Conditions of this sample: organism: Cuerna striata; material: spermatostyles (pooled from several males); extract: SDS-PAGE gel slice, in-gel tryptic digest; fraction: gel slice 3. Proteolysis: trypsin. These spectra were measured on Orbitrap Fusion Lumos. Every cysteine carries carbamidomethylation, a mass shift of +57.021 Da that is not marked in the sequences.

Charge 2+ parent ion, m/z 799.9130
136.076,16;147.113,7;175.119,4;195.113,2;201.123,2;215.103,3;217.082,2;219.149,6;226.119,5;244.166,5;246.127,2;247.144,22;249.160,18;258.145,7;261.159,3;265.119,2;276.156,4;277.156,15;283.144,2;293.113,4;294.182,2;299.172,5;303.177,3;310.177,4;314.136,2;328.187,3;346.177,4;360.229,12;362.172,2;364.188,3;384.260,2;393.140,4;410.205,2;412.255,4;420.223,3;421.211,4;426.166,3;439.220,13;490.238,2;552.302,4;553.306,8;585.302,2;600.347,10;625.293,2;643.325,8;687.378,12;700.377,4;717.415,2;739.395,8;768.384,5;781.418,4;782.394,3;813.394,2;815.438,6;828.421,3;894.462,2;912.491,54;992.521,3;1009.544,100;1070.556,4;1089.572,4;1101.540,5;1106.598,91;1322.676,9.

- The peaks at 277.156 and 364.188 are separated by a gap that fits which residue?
  The interval measures 87.032 and matches serine (S), residue mass 87.032.

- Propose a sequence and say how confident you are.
  1. YLSEPPPQSPTVAGR, probability 99%

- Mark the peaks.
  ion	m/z
immonium Y	136.076
y1	175.119
int(PP)	195.113
int(LS)	201.123
int(SE)	217.082
int(PQ)	226.119
a2	249.160
b2	277.156
y3	303.177
int(SEP)	314.136
b3-H2O	346.177
b3	364.188
int(PPQS)	410.205
int(PPPQ)	420.223
int(EPPP)	421.211
y6	600.347
y7	687.378
y8	815.438
y9	912.491
y10-NH3	992.521
y10	1009.544
y11-NH3	1089.572
y11	1106.598
y13	1322.676

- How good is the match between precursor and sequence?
  Taking 799.9123 as the calculated m/z, the error equals +0.9 ppm.

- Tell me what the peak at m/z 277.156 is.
  Ion b2 is the peak at m/z 277.156: the first 2 residues (YL), charge 1+.

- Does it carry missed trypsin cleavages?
  Count: 0.

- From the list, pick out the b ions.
  b2 and b3.